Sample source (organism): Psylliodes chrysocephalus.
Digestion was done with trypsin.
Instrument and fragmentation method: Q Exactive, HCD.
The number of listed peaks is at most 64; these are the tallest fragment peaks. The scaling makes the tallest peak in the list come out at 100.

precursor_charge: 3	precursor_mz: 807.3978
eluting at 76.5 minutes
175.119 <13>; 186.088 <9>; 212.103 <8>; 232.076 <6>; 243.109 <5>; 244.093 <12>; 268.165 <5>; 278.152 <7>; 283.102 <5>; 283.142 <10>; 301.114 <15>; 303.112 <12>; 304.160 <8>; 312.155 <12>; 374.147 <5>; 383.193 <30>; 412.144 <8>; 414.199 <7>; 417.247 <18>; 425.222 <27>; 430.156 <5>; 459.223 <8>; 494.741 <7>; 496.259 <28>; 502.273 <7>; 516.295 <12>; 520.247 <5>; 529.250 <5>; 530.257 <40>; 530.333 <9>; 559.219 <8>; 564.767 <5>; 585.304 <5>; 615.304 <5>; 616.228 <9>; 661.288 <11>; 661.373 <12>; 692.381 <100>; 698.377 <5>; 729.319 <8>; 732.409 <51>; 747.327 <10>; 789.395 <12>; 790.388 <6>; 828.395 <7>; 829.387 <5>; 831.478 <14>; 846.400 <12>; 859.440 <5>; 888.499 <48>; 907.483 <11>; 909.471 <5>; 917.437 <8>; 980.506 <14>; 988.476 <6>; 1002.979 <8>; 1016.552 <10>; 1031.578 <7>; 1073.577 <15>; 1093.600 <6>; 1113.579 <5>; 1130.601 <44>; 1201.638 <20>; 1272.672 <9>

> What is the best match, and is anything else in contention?
1. EDGQFGLVAAC(cam)AAGGQGVAMILER (99%)

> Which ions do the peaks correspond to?
y1 175.119, int. GQ 186.088, int. AC(cam) 232.076, int. GGQ 243.109, int. DGQ 301.114, int. AAC(cam) 303.112, y2 304.160, int. AAC(cam)A 374.147, b4-H2O 412.144, y3 417.247, b4 430.156, y4 530.333, b5-H2O 559.219, y5 661.373, b7-H2O 729.319, y6 732.409, b7 747.327, b8-H2O 828.395, y7 831.478, b8 846.400, y8 888.499, b9 917.437, b10 988.476, y9 1016.552, y10 1073.577, y11-NH3 1113.579, y11 1130.601, y12 1201.638, y13 1272.672

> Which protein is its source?
acetyl-CoA C-acyltransferase (PSYICH_LOCUS14316, A0A9P0DD85), residues 444 to 467.

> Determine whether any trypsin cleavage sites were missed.
None were missed.

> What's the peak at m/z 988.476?
The peak at m/z 988.476 is the ion b10, which here means the first 10 residues (EDGQFGLVAA), charge 1+.

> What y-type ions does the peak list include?
y1, y2, y3, y4, y5, y6, y7, y8, y9, y10, y11, y12 and y13.